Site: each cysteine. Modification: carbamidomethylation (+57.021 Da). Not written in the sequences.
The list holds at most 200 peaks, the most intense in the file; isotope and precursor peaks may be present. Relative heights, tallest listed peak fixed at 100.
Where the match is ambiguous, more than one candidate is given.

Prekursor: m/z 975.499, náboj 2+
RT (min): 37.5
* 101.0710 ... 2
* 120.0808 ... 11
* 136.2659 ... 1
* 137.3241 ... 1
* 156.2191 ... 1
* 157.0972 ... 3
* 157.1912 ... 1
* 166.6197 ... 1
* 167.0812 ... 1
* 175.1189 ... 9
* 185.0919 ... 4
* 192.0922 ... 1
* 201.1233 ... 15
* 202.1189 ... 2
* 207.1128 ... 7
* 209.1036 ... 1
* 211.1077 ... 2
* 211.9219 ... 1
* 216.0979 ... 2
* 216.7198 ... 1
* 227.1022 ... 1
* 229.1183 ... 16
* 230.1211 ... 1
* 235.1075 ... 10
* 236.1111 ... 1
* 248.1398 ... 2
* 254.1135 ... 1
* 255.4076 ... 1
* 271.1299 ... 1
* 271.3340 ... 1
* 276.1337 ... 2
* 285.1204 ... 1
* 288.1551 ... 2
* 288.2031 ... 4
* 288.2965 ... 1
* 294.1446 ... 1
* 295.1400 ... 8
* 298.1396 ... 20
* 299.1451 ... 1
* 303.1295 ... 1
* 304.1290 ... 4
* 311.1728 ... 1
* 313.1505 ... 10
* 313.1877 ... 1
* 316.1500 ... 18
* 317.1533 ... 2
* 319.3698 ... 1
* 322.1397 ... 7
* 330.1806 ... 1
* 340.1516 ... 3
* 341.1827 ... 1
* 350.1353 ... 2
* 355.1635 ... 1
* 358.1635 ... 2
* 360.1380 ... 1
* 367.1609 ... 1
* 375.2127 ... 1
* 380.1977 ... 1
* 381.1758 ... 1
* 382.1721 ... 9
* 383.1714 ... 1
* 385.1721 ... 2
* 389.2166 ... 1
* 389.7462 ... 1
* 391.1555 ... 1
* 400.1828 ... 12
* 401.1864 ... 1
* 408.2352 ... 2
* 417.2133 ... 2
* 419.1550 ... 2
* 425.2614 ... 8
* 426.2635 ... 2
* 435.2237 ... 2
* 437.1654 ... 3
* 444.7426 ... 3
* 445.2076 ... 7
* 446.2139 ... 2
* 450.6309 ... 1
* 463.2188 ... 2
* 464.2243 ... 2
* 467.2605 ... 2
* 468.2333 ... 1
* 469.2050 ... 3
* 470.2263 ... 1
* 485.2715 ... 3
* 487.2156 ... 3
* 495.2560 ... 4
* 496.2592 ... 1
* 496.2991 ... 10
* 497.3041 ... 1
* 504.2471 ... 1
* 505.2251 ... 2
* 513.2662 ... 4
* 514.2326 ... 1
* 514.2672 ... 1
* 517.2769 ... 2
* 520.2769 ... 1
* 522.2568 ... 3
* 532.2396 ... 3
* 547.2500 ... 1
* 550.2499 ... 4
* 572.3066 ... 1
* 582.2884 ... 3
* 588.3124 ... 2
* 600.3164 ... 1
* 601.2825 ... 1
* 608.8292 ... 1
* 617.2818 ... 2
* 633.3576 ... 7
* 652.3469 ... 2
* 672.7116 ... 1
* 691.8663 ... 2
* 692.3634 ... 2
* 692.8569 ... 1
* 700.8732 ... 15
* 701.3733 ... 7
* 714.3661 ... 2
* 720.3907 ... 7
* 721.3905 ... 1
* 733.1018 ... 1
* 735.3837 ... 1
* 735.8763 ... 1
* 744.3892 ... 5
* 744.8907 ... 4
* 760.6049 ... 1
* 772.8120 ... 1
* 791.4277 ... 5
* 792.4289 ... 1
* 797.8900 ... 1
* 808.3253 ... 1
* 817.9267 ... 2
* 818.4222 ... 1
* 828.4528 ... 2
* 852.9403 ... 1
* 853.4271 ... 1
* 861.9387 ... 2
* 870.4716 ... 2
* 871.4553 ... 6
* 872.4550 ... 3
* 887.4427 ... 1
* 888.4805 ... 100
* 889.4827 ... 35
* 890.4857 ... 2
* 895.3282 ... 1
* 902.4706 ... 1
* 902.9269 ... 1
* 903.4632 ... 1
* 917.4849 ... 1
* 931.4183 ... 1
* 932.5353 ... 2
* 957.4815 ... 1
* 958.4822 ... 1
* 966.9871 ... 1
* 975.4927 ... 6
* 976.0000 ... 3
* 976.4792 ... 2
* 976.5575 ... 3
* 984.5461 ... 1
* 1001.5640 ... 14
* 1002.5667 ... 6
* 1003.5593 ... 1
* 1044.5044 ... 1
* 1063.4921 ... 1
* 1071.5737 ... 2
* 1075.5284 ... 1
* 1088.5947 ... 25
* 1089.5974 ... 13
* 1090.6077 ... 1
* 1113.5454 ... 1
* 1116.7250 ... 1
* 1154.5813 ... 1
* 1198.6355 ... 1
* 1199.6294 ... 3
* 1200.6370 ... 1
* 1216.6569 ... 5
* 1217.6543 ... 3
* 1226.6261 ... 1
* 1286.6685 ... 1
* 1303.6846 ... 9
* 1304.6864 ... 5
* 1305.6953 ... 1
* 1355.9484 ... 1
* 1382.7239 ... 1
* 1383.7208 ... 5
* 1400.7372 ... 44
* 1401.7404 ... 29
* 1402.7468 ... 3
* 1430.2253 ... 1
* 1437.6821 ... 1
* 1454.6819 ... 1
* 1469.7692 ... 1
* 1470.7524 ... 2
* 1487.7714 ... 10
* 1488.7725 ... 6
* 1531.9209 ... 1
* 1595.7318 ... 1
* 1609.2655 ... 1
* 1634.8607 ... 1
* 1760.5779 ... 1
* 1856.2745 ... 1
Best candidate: DLSFSPSQSLPASHAHLR (0.99)
Elemental formula: C85H132N26O27
Intensity explained: 83%
Bond coverage: 16 of 17
Species: Homo sapiens
Observed mass: 1948.983 Da
Residues whose order the peaks leave open: D1-L2
Peak labels:
imm. Q	101.0710
imm. F	120.0808
internal SP-CO	157.0972
internal SP-H2O	167.0812
y1	175.1189
internal SP	185.0919
a2	201.1233
internal SF-CO	207.1128
internal HA	209.1036
b2-H2O	211.1077
internal SQ	216.0979
b2	229.1183
b2 isotope	230.1211
internal SF	235.1075
internal SF isotope	236.1111
internal SQS-H2O	285.1204
a3	288.1551
y2	288.2031
internal PSQ-H2O	295.1400
b3-H2O	298.1396
b3-H2O isotope	299.1451
internal SQS	303.1295
internal SFS-H2O	304.1290
internal PSQ	313.1505
b3	316.1500
b3 isotope	317.1533
internal SFS	322.1397
internal SPSQ	400.1828
internal SPSQ isotope	401.1864
y3-NH3	408.2352
y3	425.2614
y3 isotope	426.2635
a4	435.2237
b4-H2O	445.2076
b4-H2O isotope	446.2139
b4	463.2188
internal PASHA	464.2243
y4	496.2991
y4 isotope	497.3041
internal PSQSL	513.2662
internal PSQSL isotope	514.2672
a5	522.2568
b5-H2O	532.2396
b5	550.2499
y11-NH3++	600.3164
internal PASHAH	601.2825
y11++	608.8292
y5	633.3576
y12++	652.3469
y13-H2O++	691.8663
y13-NH3++	692.3634
y13++	700.8732
y13++ isotope	701.3733
y6	720.3907
y6 isotope	721.3905
y14-H2O++	735.3837
y14-NH3++	735.8763
y14++	744.3892
y14++ isotope	744.8907
y7	791.4277
y7 isotope	792.4289
y15++	817.9267
y15++ isotope	818.4222
y8-H2O	870.4716
y8-NH3	871.4553
y8-NH3 isotope	872.4550
y8	888.4805
y8 isotope	889.4827
y8 2nd isotope	890.4857
b9-H2O	931.4183
p-NH3++	966.9871
p++	975.4927
p++ isotope	976.0000
y9-NH3	984.5461
y9	1001.5640
y9 isotope	1002.5667
b10-H2O	1044.5044
y10-NH3	1071.5737
y10	1088.5947
y10 isotope	1089.5974
y10 2nd isotope	1090.6077
y11-H2O	1198.6355
y11-NH3	1199.6294
y11-NH3 isotope	1200.6370
y11	1216.6569
y11 isotope	1217.6543
y12-NH3	1286.6685
y12	1303.6846
y12 isotope	1304.6864
y12 2nd isotope	1305.6953
y13-H2O	1382.7239
y13-NH3	1383.7208
y13	1400.7372
y13 isotope	1401.7404
y13 2nd isotope	1402.7468
b14	1454.6819
y14-H2O	1469.7692
y14-NH3	1470.7524
y14	1487.7714
y14 isotope	1488.7725

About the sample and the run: Sample from Homo sapiens. Experimental condition: clinical group: histologically normal; time: adult; material: lung; extract: basic reversed-phase peptide fractionation; method: basic reversed-phase fractionation, LTQ Orbitrap Velos; fraction: 21. Fragmentation by HCD.